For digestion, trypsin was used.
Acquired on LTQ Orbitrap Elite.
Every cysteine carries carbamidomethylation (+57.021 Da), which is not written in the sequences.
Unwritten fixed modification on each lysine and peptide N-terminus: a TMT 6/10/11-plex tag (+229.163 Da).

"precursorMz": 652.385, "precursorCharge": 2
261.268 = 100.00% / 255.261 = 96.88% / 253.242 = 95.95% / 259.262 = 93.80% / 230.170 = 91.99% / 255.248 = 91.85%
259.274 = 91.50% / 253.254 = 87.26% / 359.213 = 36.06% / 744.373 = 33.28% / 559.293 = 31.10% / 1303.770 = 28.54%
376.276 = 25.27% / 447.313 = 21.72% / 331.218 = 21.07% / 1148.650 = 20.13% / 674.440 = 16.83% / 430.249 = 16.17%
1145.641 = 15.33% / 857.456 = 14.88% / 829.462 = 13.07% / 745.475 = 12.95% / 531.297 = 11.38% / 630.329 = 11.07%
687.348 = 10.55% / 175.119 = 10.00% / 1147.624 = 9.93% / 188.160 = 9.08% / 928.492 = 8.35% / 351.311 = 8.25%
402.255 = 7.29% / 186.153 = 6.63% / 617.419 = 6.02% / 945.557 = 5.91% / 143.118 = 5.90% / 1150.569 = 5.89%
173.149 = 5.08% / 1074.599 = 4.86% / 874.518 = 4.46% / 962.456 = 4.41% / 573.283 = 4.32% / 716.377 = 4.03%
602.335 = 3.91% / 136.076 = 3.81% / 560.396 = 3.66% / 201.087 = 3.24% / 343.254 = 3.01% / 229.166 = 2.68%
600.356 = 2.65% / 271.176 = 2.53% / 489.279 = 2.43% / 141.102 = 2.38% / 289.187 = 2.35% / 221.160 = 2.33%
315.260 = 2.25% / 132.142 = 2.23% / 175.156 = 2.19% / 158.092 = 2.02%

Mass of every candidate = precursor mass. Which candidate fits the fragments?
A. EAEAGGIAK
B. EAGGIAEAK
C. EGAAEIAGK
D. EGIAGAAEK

Chosen: A (EAEAGGIAK).

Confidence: near certain
Annotated peaks:
cleaved tag 230.170
b1+ 359.213
b6+ 744.373
b3+ 559.293
p+ 1303.770
y1+ 376.276
y2+ 447.313
a1+ 331.218
y5+ 674.440
b2+ 430.249
b7+ 857.456
a7+ 829.462
y6+ 745.475
a3+ 531.297
b4+ 630.329
b5+ 687.348
b8+ 928.492
a2+ 402.255
y4+ 617.419
y8+ 945.557
y7+ 874.518
a6+ 716.377
a4+ 602.335
y3+ 560.396